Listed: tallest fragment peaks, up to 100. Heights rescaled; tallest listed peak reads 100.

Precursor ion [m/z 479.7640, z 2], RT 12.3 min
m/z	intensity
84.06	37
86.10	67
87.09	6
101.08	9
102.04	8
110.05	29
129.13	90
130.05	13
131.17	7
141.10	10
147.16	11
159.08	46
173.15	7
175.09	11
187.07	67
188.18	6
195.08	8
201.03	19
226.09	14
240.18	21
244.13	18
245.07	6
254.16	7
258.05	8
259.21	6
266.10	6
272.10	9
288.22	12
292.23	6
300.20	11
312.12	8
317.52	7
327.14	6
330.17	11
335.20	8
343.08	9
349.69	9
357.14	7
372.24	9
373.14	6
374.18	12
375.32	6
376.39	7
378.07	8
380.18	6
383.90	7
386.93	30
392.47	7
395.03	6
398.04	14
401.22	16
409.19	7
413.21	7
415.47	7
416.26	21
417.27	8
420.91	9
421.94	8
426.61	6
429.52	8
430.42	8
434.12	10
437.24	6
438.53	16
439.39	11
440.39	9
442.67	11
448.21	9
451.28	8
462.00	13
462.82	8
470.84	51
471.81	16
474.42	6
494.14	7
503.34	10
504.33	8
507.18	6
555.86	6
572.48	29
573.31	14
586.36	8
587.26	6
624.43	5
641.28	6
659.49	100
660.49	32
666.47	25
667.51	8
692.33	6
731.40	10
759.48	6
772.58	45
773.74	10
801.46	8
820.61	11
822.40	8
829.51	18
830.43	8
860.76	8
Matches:
* GELSAEKPK | 0.99
Modified residues: none
Elemental formula: C41H71N11O15
Calculated mass: 957.5131 Da
Precursor error: +0.4 ppm
Matched intensity: 43%
Backbone bonds with an ion: 7 of 8
Organism: Toxoplasma gondii
Order not fixed by the main ion series: A5-E6
Interpreted peaks:
659.49 → y6
129.13 → y1-H2O
187.07 → b2
86.10 → immonium L/I
470.84 → precursor-H2O(2+)
159.08 → a2
772.58 → y7
660.49 → y6+i
572.48 → y5
244.13 → y2
573.31 → y5+i
147.16 → y1
300.20 → b3
773.74 → y7+i
272.10 → a3
372.24 → y3
451.28 → y8(2+)

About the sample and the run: The biological material was derived from Toxoplasma gondii. The digestion used trypsin. Tandem mass spectra were obtained on Orbitrap Eclipse. Fragment m/z values are accurate only to about 0.5.